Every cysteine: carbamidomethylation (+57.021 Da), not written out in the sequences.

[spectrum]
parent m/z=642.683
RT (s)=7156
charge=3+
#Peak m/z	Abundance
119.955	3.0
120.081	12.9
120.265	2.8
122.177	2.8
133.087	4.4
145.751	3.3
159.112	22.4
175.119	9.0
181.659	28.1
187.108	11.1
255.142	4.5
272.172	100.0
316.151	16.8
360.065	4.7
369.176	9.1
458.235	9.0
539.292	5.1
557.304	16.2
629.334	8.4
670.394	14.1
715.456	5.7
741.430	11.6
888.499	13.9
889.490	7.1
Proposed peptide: SVEVAAPAAELFAIVADPR
Match confidence: 99%
Other contenders: none
Modified residues: none
Monoisotopic mass: 1925.0258 Da
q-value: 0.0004
Source protein: Uncharacterized protein Rv0088 (Rv0088, P9WM73)
Order taken from the database: S1-V2, V4-L11, A16-D17
Annotation: {"Imm-F": 120.08, "a2": 159.11, "y1": 175.12, "b2": 187.11, "y2-NH3": 255.14, "y2": 272.17, "b3": 316.15, "internal PAAE": 369.18, "y4": 458.24, "y5": 557.30, "internal PAAELF": 629.33, "y6": 670.39, "y7": 741.43, "y8": 888.50}

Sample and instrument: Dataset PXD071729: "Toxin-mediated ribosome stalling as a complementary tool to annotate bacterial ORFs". This sample is of Mycobacterium tuberculosis H37Rv origin. Enzyme used for proteolysis: trypsin. The spectra were recorded on Orbitrap Eclipse.